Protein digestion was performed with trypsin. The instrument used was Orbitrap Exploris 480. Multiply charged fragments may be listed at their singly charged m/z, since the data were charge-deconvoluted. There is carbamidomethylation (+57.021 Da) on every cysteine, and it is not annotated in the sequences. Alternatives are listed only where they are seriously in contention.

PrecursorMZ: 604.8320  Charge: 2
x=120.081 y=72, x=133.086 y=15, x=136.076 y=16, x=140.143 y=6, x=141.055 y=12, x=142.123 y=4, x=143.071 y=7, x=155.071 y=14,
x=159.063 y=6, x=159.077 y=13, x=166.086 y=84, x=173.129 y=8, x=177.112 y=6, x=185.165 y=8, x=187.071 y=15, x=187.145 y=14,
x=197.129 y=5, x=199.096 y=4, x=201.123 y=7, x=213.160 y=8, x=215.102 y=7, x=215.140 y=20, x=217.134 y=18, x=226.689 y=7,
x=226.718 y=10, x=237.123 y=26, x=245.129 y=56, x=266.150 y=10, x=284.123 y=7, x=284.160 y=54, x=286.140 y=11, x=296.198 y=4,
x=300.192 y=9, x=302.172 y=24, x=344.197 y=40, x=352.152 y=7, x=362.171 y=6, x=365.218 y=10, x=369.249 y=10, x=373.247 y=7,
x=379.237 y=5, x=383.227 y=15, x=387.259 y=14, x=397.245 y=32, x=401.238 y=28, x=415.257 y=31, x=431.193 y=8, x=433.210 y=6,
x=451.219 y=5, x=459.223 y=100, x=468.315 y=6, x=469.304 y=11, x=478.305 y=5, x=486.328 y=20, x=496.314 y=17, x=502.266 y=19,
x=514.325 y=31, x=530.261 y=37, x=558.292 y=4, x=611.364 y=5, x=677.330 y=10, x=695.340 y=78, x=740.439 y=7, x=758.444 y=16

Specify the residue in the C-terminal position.
Phenylalanine, F.

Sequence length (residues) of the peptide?
11 residues in total.

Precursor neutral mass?
Subtract 1.00728 from the m/z and multiply the result by 2: 1207.649 Da.

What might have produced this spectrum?
LTSLVPFVDAF (confidence 0.99)

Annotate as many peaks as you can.
459.223 int PFVD; 166.086 y1; 695.340 y6; 120.081 imm F; 245.129 int PF; 284.160 b3-H2O; 344.197 int VPF; 530.261 int PFVDA; 397.245 b4-H2O; 514.325 b5; 415.257 b4; 401.238 int TSLV; 237.123 y2; 302.172 b3; 486.328 a5; 215.140 b2; 217.134 int PF-CO; 496.314 b5-H2O; 758.444 b7; 187.071 int DA; 187.145 a2; 387.259 a4; 159.077 int DA-CO; 286.140 int VDA; 677.330 y6-H2O; 300.192 int SLV; 213.160 int LV; 173.129 int SL-CO; 185.165 int LV-CO; 740.439 b7-H2O; 215.102 int VD; 352.152 y3; 201.123 int SL; 433.210 y4-H2O; 362.171 int FVD; 197.129 b2-H2O; 451.219 y4

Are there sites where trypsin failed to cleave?
It has none.

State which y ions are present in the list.
y1, y2, y3, y4 and y6.